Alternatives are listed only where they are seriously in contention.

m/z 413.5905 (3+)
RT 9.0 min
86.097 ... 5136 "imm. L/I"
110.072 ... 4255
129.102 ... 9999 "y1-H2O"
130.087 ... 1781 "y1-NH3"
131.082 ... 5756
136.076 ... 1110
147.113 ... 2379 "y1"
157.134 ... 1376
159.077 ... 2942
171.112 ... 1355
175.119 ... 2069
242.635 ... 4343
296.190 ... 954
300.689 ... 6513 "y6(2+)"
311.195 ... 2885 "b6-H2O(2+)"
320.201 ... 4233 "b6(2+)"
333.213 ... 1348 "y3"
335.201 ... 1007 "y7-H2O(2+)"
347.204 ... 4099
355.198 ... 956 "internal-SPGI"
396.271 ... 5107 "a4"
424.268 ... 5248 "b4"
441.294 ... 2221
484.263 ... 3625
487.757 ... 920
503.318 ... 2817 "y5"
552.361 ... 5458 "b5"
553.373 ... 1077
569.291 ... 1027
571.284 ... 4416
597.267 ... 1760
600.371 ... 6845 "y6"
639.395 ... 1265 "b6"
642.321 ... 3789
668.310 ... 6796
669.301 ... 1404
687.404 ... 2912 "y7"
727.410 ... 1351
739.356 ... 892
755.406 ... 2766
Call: RGPIKSPGISVK (95%)
Elemental formula: C55H99N17O15; Bonds covered: 6 of 11; Precursor neutral mass: 1237.750 Da
Probably co-isolated: ARVEDALHATR, 3+, precursor 413.56. Ions: y1 175.119, y3 347.204, y4 484.263, b5 571.284, b6 642.321, b7 755.406

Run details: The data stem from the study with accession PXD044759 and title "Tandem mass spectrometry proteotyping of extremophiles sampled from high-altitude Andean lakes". Cells grown in liquid culture; proteins loaded on SP3 beads, reduced, alkylated and trypsin-digested; peptides analysed by shotgun LC-MS/MS on a Q Exactive HF. Recorded for this sample: organism: unclassified Chromatiaceae bacterium; strain: isolate SS13; material: cells. The protease here was trypsin. The mass spectrometer was Q Exactive HF.